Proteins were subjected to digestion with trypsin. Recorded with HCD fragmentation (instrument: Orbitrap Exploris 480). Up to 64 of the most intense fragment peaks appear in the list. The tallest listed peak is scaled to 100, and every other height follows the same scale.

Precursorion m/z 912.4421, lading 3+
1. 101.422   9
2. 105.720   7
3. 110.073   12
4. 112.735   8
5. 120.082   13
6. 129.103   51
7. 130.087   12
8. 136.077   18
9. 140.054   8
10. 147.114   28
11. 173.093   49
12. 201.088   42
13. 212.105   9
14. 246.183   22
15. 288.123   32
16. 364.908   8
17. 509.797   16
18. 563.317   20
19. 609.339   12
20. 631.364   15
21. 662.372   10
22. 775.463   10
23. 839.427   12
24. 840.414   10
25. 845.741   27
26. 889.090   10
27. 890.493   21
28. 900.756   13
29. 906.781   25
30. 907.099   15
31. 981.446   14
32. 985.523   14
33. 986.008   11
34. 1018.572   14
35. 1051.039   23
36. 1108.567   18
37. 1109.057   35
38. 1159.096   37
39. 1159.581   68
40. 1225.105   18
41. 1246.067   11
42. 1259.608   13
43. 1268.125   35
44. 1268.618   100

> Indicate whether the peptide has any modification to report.
No, nothing to report.

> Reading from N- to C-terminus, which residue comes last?
K = lysine.

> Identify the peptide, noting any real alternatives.
AESMTDMFFREEGSVKDIVTSEVK, probability 0.99

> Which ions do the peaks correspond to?
147.114 = y1, 246.183 = y2, 563.317 = y5, 662.372 = y6, 775.463 = y7, 890.493 = y8, 1018.572 = y9, 509.797 = y9(2+), 631.364 = y12(2+), 985.523 = y17(2+), 1051.039 = y18(2+), 1108.567 = y19(2+), 1159.096 = y20(2+), 1268.125 = y22(2+), 201.088 = b2, 288.123 = b3, 129.103 = y1-18, 130.087 = y1-17, 1259.608 = y22-17(2+), 173.093 = a2, 906.781 = precursor-17(3+), 120.082 = immonium F, 1268.618 = y22(2+)+i